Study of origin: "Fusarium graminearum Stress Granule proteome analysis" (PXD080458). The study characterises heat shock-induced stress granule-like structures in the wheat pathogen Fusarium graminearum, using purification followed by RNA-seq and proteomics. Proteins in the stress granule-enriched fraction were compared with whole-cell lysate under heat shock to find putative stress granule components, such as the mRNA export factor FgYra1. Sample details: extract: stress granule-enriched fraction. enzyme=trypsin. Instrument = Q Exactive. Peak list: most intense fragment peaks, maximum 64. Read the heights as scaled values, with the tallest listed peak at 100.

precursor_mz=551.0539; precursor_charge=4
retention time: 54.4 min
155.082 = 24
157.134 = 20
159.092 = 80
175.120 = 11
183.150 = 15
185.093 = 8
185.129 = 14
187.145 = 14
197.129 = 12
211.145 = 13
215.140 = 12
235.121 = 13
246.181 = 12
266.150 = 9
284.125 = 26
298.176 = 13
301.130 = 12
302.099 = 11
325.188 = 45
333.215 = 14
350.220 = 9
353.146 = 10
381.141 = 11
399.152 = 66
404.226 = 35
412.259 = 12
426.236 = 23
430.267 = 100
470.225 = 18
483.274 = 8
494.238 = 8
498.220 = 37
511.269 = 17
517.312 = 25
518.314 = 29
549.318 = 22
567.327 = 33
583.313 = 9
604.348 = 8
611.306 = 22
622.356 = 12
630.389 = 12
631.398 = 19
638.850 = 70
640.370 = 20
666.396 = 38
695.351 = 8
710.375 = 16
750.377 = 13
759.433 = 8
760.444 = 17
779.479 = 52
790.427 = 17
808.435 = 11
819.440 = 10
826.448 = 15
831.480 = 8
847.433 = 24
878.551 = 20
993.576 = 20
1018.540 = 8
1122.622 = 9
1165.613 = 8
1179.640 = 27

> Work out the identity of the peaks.
246.18 → y_2+
333.22 → y_3+
430.27 → y_4+
567.33 → y_5+
666.40 → y_6+
779.48 → y_7+
878.55 → y_8+
993.58 → y_9+
1122.62 → y_10+
1179.64 → y_11+
638.85 → y_12++
426.24 → y_12+++
215.14 → b_2+
640.37 → b_6+
826.45 → b_7+
412.26 → y_4-H2O+
549.32 → y_5-H2O+
325.19 → y_6-NH3++
197.13 → b_2-H2O+
298.18 → b_3-H2O+
622.36 → b_6-H2O+
808.44 → b_7-H2O+
187.15 → a_2+
155.08 → internal-PG
183.15 → internal-PI-CO
185.09 → internal-PS
211.15 → internal-PI
235.12 → internal-HP
284.13 → internal-PGE
301.13 → internal-NW
302.10 → internal-GED
350.22 → internal-IVH
399.15 → internal-PGED
498.22 → internal-PGEDV
511.27 → internal-PINW
611.31 → internal-PGEDVI
159.09 → immonium W

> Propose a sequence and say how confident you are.
* ITTPINWVPGEDVIVHPSVK, secure

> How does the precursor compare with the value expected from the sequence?
Computed m/z 551.0546, giving -1.2 ppm error.

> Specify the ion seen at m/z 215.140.
m/z 215.140 is b_2+: the first 2 residues (IT), charge 1+.